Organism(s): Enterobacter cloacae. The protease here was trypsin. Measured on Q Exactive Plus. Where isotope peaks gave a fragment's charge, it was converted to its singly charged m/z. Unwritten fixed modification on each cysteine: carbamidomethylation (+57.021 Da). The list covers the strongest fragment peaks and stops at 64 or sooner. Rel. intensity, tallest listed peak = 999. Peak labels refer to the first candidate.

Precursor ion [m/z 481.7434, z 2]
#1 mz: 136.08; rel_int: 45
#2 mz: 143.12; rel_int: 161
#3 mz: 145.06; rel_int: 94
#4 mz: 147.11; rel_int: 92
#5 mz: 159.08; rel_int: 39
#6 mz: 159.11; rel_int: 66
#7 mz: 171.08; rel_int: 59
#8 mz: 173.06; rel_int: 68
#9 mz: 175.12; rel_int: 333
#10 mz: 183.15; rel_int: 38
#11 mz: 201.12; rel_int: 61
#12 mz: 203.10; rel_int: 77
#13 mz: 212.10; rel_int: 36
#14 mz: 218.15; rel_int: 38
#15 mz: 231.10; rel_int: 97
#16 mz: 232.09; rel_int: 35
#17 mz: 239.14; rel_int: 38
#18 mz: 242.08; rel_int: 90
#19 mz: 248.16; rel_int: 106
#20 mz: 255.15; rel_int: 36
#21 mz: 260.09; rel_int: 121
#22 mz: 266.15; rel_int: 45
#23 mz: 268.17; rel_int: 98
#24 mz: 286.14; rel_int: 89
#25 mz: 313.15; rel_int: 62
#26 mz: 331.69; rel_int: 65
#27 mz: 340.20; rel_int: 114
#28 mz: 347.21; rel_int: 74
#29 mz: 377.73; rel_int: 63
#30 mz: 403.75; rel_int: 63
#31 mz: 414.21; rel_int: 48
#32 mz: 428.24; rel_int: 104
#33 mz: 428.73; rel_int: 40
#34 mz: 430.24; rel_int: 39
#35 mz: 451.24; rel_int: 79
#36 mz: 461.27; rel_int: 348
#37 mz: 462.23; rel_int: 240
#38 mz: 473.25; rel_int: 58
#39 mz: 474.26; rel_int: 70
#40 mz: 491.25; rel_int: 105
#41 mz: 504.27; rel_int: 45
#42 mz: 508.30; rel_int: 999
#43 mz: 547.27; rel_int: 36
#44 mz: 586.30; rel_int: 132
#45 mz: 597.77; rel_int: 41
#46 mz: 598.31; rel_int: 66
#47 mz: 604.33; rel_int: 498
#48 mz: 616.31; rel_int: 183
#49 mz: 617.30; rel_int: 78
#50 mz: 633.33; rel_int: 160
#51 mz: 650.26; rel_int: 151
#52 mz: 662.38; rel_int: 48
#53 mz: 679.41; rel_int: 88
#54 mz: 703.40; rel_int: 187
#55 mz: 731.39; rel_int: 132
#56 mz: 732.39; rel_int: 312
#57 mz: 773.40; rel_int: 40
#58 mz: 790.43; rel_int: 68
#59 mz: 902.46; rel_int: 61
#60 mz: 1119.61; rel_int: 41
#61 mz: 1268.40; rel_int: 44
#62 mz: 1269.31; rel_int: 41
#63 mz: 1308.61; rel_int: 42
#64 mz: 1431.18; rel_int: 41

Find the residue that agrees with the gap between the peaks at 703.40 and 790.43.
The interval measures 87.03 and matches serine (S), residue mass 87.03.

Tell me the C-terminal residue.
K, that is, lysine.

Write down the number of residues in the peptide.
Residues: 9.

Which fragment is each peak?
y1 +K (147.11) | y2 +T (248.16) | y4 +QD (491.25) | y5 +I (604.33) | y6 +V (703.40) | y7 +S (790.43) | b2 +DG (173.06) | b3 +S (260.09) | y7-17 (773.40) | b3-18 (242.08) | a2 (145.06) | a3 (232.09)

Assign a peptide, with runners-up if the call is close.
DGSVIQDTK
Probability: 0.99

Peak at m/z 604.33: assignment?
What appears at m/z 604.33 is y5, namely the last 5 residues (IQDTK), charge 1+.